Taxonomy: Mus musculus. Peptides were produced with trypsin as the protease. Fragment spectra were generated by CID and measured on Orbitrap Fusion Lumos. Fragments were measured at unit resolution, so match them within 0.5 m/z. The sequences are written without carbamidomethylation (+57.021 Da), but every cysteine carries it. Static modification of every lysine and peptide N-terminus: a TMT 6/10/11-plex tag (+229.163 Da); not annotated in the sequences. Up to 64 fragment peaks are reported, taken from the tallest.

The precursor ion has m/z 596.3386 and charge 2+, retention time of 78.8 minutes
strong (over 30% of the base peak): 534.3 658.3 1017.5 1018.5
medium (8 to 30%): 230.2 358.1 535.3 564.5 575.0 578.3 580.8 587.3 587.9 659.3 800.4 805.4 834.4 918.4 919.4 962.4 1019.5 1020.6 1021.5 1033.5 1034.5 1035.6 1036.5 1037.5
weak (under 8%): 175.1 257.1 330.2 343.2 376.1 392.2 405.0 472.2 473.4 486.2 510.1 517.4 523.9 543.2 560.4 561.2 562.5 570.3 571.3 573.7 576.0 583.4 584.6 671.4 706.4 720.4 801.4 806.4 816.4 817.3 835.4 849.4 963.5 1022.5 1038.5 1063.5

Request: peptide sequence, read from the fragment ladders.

A neutral mass of 1190.663 Da follows from the precursor at m/z 596.3386 with charge 2+.

y ladder (C-terminus first), start = water + proton (19.018):
y1 175.1: +156.1 = R
y(n) 534.3: +359.2 = an open gap
y(n) 706.4: +172.1 = a gap, perhaps A + T, or D + G
y(n) 834.4: +128.0 = Q
Whole peptide (MH+) minus the last y ion: 357.3 = Q with the terminal +229.16

b series, N-terminal end first, starting from the mass of a proton (1.007):
b1 358.1: +357.1 = Q with the terminal +229.16
b2 486.2: +128.1 = Q
b3 543.2: +57.0 = G
b4 658.3: +115.1 = D
b5 805.4: +147.1 = F
b6 918.4: +113.0 = L/I
b7 1017.5: +99.1 = V
Interval from the last b ion to the full peptide (MH+ less H2O): 156.2 = R

The matched peptide reads QQGDFLVR and has a calculated mass of 1190.661 Da. The ladders do not distinguish L from I.

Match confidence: high
Peaks accounted for: [(175.1, "y1"), (257.1, "y2-NH3"), (330.2, "a1"), (358.1, "b1"), (486.2, "b2"), (517.4, "y4-NH3"), (534.3, "y4"), (535.3, "y4 M+1"), (543.2, "b3"), (587.3, "precursor-H2O^2"), (658.3, "b4"), (659.3, "b4 M+1"), (706.4, "y6"), (805.4, "b5"), (806.4, "b5 M+1"), (816.4, "y7-H2O"), (834.4, "y7"), (835.4, "y7 M+1"), (918.4, "b6"), (919.4, "b6 M+1"), (1017.5, "b7")]